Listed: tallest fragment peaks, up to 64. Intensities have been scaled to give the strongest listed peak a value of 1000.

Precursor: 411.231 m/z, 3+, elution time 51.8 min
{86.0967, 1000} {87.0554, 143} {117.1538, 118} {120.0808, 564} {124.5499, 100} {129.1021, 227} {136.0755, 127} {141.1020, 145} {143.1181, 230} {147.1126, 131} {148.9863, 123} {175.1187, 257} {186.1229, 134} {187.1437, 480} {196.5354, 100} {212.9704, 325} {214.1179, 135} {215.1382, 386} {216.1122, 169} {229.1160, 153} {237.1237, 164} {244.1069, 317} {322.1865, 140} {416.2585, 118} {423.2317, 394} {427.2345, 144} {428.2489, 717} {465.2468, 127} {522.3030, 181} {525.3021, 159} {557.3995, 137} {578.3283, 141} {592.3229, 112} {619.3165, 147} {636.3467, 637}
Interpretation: TLVNPANVTFR, 99%
Molecular formula: C55H90N16O16 | Backbone bonds with an ion: 8 of 10 | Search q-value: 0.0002 | Stretches of unproven order: T1-L2, V3-N4
Annotated peaks: 175.12 (y1) | 322.19 (y2) | 423.23 (y3) | 522.30 (y4) | 636.35 (y5) | 215.14 (b2) | 428.25 (b4) | 525.30 (b5) | 619.32 (y5-NH3) | 578.33 (b6-H2O) | 187.14 (a2) | 186.12 (internal VN-CO) | 214.12 (internal VN) | 86.10 (imm. L/I) | 87.06 (imm. N) | 120.08 (imm. F)

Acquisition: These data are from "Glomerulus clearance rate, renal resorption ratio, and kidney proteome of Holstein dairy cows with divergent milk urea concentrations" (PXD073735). Species sampled: Bos taurus. Sample details: strain: German Holstein; material: kidney cortex and medulla; medium: total mixed ration, 15% crude protein. Proteins were proteolysed with trypsin. Acquisition was done on Q Exactive HF.